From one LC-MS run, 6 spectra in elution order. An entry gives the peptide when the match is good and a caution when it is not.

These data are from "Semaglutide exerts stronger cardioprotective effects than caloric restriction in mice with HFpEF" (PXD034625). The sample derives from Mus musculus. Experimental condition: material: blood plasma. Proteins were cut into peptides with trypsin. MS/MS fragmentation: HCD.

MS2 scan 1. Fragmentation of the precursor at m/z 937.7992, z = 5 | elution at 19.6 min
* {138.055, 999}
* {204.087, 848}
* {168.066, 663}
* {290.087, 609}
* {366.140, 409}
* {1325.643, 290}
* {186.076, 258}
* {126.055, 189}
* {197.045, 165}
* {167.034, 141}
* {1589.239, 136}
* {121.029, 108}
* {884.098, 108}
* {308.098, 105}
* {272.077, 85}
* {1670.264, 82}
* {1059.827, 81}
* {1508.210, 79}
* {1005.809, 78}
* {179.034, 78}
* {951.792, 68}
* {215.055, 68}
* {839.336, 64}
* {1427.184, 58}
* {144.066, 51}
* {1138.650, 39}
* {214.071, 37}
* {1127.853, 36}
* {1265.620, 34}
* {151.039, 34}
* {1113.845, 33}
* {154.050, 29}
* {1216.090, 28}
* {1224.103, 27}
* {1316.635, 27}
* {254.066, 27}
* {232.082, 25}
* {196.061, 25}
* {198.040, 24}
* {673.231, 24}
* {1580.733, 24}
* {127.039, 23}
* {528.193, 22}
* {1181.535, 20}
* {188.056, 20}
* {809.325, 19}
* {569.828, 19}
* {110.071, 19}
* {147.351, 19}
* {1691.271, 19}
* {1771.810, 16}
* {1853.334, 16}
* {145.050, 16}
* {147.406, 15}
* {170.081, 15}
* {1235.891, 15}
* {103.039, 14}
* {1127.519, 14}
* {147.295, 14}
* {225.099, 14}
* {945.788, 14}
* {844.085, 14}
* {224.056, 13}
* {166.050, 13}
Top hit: not identified

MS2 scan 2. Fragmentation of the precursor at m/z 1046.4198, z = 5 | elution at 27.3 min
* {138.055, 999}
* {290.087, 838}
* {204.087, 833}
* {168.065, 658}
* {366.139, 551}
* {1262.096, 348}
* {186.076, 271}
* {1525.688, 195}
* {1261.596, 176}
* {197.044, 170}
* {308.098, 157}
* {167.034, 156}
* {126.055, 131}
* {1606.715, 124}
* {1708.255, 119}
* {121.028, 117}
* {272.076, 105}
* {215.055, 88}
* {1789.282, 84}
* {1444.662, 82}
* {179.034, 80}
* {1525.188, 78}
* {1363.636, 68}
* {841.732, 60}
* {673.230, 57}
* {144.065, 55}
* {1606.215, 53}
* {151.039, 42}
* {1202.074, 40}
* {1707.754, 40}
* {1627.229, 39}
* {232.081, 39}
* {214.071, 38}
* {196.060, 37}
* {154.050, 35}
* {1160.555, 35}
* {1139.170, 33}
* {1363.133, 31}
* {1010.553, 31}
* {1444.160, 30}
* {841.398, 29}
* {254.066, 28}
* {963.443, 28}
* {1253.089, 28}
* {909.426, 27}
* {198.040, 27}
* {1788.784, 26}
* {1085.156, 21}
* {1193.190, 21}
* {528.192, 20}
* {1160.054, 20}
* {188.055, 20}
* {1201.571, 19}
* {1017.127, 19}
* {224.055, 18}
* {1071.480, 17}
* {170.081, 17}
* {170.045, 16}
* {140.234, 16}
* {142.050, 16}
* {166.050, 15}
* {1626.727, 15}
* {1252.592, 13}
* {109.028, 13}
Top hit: unassigned

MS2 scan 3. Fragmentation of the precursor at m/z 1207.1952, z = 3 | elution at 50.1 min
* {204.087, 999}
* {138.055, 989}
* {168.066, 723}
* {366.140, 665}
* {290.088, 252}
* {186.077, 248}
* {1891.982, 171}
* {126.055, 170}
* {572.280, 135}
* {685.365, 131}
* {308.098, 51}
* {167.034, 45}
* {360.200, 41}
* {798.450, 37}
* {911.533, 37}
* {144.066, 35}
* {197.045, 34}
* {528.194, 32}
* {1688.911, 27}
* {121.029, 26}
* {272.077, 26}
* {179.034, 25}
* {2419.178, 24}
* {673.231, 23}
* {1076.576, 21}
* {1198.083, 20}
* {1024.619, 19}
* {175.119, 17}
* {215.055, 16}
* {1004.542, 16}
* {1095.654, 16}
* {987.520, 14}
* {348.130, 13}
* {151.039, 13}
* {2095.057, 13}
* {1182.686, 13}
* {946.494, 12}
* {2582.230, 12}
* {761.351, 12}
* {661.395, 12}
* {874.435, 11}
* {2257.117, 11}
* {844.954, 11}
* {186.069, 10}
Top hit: YTGN[Glycan:HexNAc4Hex5NeuGc1]ASALLILPDQGR selected as M+1 (probable, 90%)
Formula: C147H240N26O78; Matched intensity: 91%
Annotated peaks: {"138.055": "HexNAc fragment oxonium", "144.066": "HexNAc fragment oxonium", "168.066": "HexNAc-2H2O oxonium", "175.119": "y1+", "186.077": "HexNAc-H2O oxonium", "204.087": "HexNAc oxonium", "290.088": "NeuGc-H2O oxonium", "308.098": "NeuGc oxonium", "360.200": "y3+", "366.140": "HexHexNAc oxonium", "528.194": "Hex2HexNAc oxonium", "572.280": "y5+", "685.365": "y6+", "761.351": "b8-NH3+", "798.450": "y7+", "844.954": "Y0++", "874.435": "b9-NH3+", "911.533": "y8+", "946.494": "Y1++", "987.520": "b10-NH3+", "1004.542": "b10+", "1024.619": "y9+", "1095.654": "y10+", "1182.686": "y11+", "1688.911": "Y0+", "1891.982": "Y1+", "2095.057": "Y2+", "2257.117": "Y3+", "2419.178": "Y4+"}

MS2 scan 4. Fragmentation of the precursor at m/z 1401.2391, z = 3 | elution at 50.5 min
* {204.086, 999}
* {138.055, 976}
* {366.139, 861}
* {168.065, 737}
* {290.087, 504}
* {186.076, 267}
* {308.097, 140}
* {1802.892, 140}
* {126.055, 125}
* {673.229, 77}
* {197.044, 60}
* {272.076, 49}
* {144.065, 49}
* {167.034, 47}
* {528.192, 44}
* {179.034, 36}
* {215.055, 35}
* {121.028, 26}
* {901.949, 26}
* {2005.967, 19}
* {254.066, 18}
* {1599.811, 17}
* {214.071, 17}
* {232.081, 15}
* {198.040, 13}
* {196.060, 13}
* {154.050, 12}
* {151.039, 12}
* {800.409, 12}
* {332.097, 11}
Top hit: not identified

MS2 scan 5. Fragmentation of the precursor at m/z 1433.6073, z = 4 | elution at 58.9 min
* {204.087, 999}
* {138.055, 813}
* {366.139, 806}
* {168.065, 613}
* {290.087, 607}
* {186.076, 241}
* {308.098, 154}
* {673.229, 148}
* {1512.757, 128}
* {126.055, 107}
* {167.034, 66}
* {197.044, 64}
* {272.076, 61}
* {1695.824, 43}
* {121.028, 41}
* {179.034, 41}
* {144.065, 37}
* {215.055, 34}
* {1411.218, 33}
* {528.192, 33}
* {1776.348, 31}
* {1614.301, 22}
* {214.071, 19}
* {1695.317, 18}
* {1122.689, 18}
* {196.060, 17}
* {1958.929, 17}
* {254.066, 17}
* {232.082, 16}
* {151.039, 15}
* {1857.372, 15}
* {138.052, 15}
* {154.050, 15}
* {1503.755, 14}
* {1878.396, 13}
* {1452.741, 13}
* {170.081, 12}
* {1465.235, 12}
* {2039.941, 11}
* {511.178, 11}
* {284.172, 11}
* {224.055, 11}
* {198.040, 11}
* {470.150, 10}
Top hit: no peptide assigned

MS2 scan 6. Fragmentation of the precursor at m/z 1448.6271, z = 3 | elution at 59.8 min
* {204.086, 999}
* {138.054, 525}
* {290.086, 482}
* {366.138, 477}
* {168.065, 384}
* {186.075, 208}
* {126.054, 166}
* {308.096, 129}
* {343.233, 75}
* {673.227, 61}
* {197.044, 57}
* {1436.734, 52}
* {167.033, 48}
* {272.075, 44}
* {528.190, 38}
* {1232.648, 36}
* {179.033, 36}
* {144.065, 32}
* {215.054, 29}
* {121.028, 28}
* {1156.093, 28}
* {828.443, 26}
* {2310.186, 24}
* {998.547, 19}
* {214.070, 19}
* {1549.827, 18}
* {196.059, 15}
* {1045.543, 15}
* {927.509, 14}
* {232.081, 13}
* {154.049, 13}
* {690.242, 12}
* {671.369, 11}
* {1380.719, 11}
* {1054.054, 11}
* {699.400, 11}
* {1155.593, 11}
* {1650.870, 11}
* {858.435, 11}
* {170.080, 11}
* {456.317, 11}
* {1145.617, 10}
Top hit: LTN[Glycan:HexNAc4Hex5NeuGc2]QTLGFSFAVEQDIPVK (probable, 90%)
Formula: C180H287N29O93; Matched intensity: 86%
Annotated peaks: {"138.054": "HexNAc fragment oxonium", "144.065": "HexNAc fragment oxonium", "168.065": "HexNAc-2H2O oxonium", "186.075": "HexNAc-H2O oxonium", "204.086": "HexNAc oxonium", "290.086": "NeuGc-H2O oxonium", "308.096": "NeuGc oxonium", "343.233": "y3+", "366.138": "HexHexNAc oxonium", "456.317": "y4+", "528.190": "Hex2HexNAc oxonium", "671.369": "b6+", "699.400": "y6+", "828.443": "y7+", "858.435": "b8-NH3+", "927.509": "y8+", "998.547": "y9+", "1054.054": "Y0++", "1145.617": "y10+", "1155.593": "Y1++", "1156.093": "Y1++ isotope", "1232.648": "y11+", "1436.734": "y13+", "1549.827": "y14+", "1650.870": "y15+", "2310.186": "Y1+"}